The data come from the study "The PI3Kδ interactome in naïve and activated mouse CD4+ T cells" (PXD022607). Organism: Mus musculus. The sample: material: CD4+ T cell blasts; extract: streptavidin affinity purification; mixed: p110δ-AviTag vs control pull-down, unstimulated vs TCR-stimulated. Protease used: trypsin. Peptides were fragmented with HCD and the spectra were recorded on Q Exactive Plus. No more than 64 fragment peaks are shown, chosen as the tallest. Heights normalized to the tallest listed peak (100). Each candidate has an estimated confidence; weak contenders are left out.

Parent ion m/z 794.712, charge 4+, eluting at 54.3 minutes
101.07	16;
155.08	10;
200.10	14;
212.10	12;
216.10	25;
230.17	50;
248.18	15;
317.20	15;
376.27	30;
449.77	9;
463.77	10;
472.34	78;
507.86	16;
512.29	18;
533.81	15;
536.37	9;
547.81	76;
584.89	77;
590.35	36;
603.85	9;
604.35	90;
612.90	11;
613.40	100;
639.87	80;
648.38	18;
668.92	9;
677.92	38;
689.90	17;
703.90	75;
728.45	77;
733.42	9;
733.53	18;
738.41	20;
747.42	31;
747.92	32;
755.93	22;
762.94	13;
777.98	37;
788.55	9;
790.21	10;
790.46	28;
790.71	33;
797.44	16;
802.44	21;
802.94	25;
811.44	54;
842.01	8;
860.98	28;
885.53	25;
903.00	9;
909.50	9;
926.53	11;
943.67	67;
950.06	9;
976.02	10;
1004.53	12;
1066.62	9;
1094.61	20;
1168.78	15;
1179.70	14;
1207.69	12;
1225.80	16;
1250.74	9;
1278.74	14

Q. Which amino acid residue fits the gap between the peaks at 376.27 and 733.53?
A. That is a gap of 357.26, so it matches lysine (K) with a TMT 6/10/11-plex tag (residue mass 357.26).

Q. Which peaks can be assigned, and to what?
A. [(101.07, "imm(Q)"), (155.08, "internal-GP"), (200.10, "internal-AQ"), (212.10, "internal-GPG"), (216.10, "internal-QS"), (230.17, "intact tag"), (317.20, "b1"), (376.27, "y1"), (463.77, "b7++"), (472.34, "y4++"), (507.86, "y5++"), (512.29, "b8++"), (536.37, "y6++"), (547.81, "b9++"), (584.89, "y7++"), (604.35, "b10++"), (613.40, "y8++"), (639.87, "b11++"), (668.92, "y9-H2O++"), (677.92, "y9++"), (703.90, "b12++"), (728.45, "y10++"), (733.53, "y2"), (738.41, "b13-H2O++"), (747.42, "b13++"), (747.92, "b13++ isotope"), (777.98, "y11++"), (790.21, "precursor-H2O++++"), (790.46, "precursor-NH3++++"), (790.71, "precursor-NH3++++ isotope"), (802.44, "b14-H2O++"), (802.94, "b14-NH3++"), (811.44, "b14++"), (842.01, "y12++"), (860.98, "b15++"), (885.53, "y13++"), (903.00, "b16-NH3++"), (909.50, "b7-NH3"), (926.53, "b7"), (943.67, "y4"), (976.02, "b17++"), (1004.53, "b18++"), (1066.62, "a9"), (1094.61, "b9"), (1168.78, "y7"), (1179.70, "a10"), (1207.69, "b10"), (1225.80, "y8"), (1250.74, "a11"), (1278.74, "b11")]

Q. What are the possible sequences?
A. (tmt)-SPRPTSAPAIAQSQVTEGPGAPIK(tmt)K(tmt)
Estimated probability: 99%

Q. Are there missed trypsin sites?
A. 1 missed: after K24.

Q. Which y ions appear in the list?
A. y1, y2, y4, y5, y6, y7, y8, y9, y10, y11, y12 and y13.